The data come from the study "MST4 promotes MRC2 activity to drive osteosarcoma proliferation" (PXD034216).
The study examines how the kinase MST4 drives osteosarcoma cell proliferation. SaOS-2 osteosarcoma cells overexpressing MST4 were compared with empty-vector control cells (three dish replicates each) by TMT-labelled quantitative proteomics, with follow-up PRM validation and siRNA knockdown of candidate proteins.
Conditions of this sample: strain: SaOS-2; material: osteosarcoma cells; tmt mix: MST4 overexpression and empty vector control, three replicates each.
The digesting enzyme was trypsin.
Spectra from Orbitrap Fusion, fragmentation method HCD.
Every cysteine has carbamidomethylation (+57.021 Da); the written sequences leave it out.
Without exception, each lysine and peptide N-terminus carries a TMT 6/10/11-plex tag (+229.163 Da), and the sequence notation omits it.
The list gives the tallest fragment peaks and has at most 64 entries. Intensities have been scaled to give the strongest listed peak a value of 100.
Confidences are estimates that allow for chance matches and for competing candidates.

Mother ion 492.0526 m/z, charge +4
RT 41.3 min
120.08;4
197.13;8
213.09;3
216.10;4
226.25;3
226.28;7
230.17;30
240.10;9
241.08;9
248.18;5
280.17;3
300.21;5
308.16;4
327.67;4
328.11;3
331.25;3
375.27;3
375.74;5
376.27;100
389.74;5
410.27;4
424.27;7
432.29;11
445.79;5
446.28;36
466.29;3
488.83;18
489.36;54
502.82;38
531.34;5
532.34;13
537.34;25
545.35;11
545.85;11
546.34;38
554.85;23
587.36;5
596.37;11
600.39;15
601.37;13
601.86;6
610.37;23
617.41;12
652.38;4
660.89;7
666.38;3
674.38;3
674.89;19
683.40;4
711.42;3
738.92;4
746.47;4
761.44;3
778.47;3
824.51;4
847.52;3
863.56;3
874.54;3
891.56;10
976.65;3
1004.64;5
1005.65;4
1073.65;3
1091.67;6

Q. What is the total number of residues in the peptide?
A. 13 residues in total.

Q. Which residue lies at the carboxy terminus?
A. The residue is lysine (K).

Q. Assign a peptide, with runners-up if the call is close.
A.
1. PRPPTLLSQEQIK | near certain

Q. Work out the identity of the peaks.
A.
376.27 y(1)
489.36 y(2)
617.41 y(3)
746.47 y(4)
778.47 b(5)
389.74 b(5)(2+)
891.56 b(6)
446.28 b(6)(2+)
1004.64 b(7)
502.82 b(7)(2+)
1091.67 b(8)
546.34 b(8)(2+)
610.37 b(9)(2+)
674.89 b(10)(2+)
738.92 b(11)(2+)
600.39 y(3)-17
466.29 b(2)-17
761.44 b(5)-17
874.54 b(6)-17
1073.65 b(8)-18
537.34 b(8)-18(2+)
601.37 b(9)-18(2+)
601.86 b(9)-17(2+)
666.38 b(10)-17(2+)
863.56 a(6)
976.65 a(7)
216.10 internal SQ
230.17 tag ion